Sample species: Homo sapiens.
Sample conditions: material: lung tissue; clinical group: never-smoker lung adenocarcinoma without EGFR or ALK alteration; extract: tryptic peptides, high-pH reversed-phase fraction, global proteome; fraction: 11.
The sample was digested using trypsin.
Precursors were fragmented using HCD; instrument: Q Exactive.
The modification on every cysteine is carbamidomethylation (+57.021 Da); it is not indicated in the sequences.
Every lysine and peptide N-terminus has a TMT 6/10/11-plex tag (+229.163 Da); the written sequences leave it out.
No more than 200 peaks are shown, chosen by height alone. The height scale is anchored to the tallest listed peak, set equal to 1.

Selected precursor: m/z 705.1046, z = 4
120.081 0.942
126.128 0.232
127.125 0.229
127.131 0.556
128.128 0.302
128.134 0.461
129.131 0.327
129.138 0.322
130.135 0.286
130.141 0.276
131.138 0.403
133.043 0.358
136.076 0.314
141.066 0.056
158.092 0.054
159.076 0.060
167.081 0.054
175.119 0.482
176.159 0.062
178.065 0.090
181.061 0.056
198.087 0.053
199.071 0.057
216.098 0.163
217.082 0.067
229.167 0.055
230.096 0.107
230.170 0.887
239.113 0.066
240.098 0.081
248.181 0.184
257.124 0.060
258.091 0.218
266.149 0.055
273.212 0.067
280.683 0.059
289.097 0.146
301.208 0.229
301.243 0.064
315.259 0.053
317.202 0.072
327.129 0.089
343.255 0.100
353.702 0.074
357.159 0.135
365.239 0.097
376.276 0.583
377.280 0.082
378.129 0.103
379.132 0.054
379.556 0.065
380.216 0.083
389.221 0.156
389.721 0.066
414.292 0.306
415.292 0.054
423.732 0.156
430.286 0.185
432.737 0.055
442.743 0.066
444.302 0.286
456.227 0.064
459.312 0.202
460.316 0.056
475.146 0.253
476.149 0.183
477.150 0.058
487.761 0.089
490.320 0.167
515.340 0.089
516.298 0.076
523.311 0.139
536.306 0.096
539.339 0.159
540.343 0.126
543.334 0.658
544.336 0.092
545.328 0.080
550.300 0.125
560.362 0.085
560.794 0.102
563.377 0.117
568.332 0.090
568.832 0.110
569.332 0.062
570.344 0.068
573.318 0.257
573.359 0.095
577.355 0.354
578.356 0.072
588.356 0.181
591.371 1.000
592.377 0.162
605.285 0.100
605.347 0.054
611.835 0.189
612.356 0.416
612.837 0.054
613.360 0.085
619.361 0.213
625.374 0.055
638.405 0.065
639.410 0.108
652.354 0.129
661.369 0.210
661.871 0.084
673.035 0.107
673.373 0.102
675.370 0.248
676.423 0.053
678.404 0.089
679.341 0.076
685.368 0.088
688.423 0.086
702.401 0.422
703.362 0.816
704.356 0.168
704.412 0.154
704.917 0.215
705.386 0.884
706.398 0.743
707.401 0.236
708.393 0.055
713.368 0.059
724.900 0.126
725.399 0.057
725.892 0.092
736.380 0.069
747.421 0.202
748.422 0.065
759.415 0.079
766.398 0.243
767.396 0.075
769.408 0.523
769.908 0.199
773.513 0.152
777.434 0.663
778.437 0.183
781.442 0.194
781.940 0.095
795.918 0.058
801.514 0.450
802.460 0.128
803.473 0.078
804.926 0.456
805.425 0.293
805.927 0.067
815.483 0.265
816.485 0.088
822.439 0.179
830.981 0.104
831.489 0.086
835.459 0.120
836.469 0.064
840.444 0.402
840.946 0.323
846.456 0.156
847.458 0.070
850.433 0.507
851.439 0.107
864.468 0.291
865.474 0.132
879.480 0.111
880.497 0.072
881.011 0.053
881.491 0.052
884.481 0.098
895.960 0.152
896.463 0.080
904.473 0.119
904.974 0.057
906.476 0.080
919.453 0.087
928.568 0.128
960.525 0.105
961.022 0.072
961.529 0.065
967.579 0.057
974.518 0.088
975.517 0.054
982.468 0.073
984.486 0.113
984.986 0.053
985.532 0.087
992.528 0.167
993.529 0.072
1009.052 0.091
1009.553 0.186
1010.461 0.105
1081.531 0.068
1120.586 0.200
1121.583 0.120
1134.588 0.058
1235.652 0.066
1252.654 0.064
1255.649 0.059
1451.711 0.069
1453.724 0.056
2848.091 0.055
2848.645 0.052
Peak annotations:
ion	m/z
y(1)	175.119
y(4)	550.300
y(5)	679.341
y(7)^3	389.221
y(8)^2	611.835
y(9)^2	661.369
y(10)^2	725.892
y(11)^2	769.408
y(12)^2	804.926
y(13)^2	840.444
y(14)^2	904.473
y(15)^2	984.486
b(1)	301.208
b(2)	414.292
b(3)	543.334
b(4)	703.362
b(5)	850.433
b(6)	1010.461
y(1)-NH3	158.092
y(12)-H2O^2	795.918
y(14)-NH3^2	895.960
a(1)	273.212
a(3)	515.340
a(4)	675.370
a(5)	822.439
a(6)	982.468
int. GKEE	673.373
Imm-F	120.081
Imm-C(cam)	133.043
cleaved tag	230.170
reporter ion	126.128
reporter ion	127.125
reporter ion	127.131
reporter ion	128.128
reporter ion	128.134
reporter ion	129.131
reporter ion	129.138
reporter ion	130.135
reporter ion	130.141
reporter ion	131.138
b(2) isotope	415.292
b(3) isotope	544.336
y(9)^2 isotope	661.871
y(11)^2 isotope	769.908
y(13)^2 isotope	840.946
b(5) isotope	851.439
y(14)-NH3^2 isotope	896.463
y(14)^2 isotope	904.974
y(15)^2 isotope	984.986
ID: ALECFCQAASEVGKEEFLDR, probability 99%
Mods: only the fixed ones; Chemical formula: C116[13C]8H195N29[15N]2O39S2; Precursor mass error: +0.5 ppm; Share of listed intensity explained: 39%; Bonds covered: 16 of 19; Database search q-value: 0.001; Source protein: Nuclear pore complex protein Nup160 (NUP160, Q12769); Species: Homo sapiens; Order taken from the database: K14-E15, F17-D19
Likely interfering peptide: VFEVMLATDR, charge 2, m/z 705.39; its peaks: b(3) 605.347, y(7) 805.425, b(5) 835.459, y(9) 1081.531, b(9) 1235.652